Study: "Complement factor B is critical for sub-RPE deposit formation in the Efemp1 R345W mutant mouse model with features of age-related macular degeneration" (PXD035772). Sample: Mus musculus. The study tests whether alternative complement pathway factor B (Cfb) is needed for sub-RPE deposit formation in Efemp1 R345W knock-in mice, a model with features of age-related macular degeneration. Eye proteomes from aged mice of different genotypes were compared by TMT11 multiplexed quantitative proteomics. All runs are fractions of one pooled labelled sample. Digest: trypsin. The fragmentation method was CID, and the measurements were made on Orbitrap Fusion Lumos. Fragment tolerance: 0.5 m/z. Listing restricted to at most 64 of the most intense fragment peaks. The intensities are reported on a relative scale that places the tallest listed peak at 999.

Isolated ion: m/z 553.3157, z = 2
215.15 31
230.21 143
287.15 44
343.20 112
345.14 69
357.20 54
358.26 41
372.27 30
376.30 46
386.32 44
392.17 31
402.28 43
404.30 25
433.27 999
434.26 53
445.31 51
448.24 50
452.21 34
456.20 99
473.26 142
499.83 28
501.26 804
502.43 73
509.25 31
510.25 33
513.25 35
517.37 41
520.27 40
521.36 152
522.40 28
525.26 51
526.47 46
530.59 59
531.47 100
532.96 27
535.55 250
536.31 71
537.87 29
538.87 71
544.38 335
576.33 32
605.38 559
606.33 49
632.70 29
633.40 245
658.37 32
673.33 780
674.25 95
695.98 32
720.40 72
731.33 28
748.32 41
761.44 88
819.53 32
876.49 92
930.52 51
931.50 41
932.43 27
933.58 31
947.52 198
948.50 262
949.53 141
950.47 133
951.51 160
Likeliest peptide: [TMT6plex]-GDAEAGK[TMT6plex], probability 80%
Observed mass: 1104.617 Da
Fragment annotation:
215.15 31 n/a
230.21 143 n/a
287.15 44 b1
343.20 112 n/a
345.14 69 n/a
357.20 54 n/a
358.26 41 n/a
372.27 30 n/a
376.30 46 y1
386.32 44 n/a
392.17 31 n/a
402.28 43 b2
404.30 25 n/a
433.27 999 y2
434.26 53 y2 isotope
445.31 51 a3
448.24 50 n/a
452.21 34 n/a
456.20 99 n/a
473.26 142 b3
499.83 28 n/a
501.26 804 n/a
502.43 73 n/a
509.25 31 n/a
510.25 33 n/a
513.25 35 n/a
517.37 41 n/a
520.27 40 n/a
521.36 152 n/a
522.40 28 n/a
525.26 51 n/a
526.47 46 n/a
530.59 59 n/a
531.47 100 n/a
532.96 27 n/a
535.55 250 n/a
536.31 71 n/a
537.87 29 n/a
538.87 71 n/a
544.38 335 parent-H2O 2+
576.33 32 n/a
605.38 559 n/a
606.33 49 n/a
632.70 29 n/a
633.40 245 y4
658.37 32 n/a
673.33 780 b5
674.25 95 b5 isotope
695.98 32 n/a
720.40 72 n/a
731.33 28 n/a
748.32 41 n/a
761.44 88 n/a
819.53 32 y6
876.49 92 n/a
930.52 51 n/a
931.50 41 n/a
932.43 27 n/a
933.58 31 n/a
947.52 198 n/a
948.50 262 n/a
949.53 141 n/a
950.47 133 n/a
951.51 160 n/a